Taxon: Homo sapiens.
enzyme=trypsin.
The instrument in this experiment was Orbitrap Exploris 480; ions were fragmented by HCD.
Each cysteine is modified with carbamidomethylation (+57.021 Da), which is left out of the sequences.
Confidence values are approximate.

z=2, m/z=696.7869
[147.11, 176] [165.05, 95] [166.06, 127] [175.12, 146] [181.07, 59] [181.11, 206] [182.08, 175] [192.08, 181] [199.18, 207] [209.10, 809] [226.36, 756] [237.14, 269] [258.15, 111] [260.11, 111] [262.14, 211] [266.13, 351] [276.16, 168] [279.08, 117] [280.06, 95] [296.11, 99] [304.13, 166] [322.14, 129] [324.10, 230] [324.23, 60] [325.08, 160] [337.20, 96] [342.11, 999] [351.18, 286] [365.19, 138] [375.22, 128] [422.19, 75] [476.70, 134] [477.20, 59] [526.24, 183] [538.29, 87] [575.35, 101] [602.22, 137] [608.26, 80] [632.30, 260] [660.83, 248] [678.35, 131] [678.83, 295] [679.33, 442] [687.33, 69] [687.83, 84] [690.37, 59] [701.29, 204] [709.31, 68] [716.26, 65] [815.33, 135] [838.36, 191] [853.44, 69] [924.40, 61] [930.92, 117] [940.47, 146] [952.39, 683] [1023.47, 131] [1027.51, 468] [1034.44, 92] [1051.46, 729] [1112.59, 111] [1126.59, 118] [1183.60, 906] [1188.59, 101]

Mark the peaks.
182.08: y1
237.14: b2
324.10: y2-18
342.11: y2
351.18: b3
476.70: b8^2+
526.24: b9^2+
602.22: internal-PCTEN
608.26: b5
701.29: internal-PCTENV
709.31: b6
838.36: b7
924.40: a8
952.39: b8
1023.47: a9
1034.44: b9-17
1051.46: b9

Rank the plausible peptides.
{"VHNPCTENVCY": "99%"}

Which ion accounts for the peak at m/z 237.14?
The ion observed at m/z 237.14 is b2. It represents the first 2 residues (VH), charge 1+.

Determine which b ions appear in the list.
b2, b3, b5, b6, b7, b8 and b9.

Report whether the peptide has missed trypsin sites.
No.

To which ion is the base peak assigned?
What appears at m/z 342.11 is y2, namely the last 2 residues (CY), charge 1+.